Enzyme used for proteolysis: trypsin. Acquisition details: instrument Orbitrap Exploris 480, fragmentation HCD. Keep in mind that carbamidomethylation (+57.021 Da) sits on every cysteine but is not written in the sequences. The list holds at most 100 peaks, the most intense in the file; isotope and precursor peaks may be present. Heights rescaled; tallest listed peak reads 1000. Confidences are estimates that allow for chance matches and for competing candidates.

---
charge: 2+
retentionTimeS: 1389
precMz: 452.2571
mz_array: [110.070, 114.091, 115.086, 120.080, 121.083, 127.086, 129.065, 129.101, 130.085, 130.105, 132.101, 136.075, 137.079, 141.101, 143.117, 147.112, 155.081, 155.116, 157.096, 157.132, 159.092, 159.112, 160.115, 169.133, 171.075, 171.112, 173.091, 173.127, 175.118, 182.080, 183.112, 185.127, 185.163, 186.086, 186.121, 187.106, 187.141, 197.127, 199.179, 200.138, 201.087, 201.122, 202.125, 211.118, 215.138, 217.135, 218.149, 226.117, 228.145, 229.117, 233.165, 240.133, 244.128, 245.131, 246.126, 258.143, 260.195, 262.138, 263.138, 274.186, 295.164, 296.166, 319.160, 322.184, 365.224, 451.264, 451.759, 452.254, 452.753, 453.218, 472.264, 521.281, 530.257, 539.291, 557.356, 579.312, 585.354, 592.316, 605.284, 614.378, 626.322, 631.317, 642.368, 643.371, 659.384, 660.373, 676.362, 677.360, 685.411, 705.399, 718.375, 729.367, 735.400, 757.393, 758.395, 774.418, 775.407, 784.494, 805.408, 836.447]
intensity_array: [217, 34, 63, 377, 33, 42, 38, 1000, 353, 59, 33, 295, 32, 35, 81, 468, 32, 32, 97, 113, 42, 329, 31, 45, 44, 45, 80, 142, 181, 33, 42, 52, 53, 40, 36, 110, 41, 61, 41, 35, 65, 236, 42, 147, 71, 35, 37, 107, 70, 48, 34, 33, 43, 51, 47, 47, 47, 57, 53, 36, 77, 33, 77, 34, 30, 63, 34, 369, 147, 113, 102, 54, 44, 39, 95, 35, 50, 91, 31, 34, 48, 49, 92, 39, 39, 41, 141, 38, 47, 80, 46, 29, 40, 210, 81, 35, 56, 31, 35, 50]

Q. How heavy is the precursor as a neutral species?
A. Evaluating 2 × (m/z − 1.00728) gives 902.500 Da.

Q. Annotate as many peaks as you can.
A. {"120.080": "imm F", "121.083": "imm F isotope", "129.101": "y1-H2O", "130.085": "y1-NH3", "130.105": "y1-H2O isotope", "147.112": "y1", "211.118": "b2-NH3", "228.145": "b2", "244.128": "y2-H2O", "262.138": "y2", "319.160": "y3", "452.254": "precursor++", "452.753": "precursor++ isotope", "472.264": "b4", "530.257": "int(PFIGD)", "557.356": "a5", "579.312": "y5", "585.354": "b5", "614.378": "a6", "642.368": "b6", "643.371": "b6 isotope", "676.362": "y6", "677.360": "y6 isotope", "757.393": "b7", "758.395": "b7 isotope"}

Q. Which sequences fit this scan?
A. ARPFIGDK - 0.99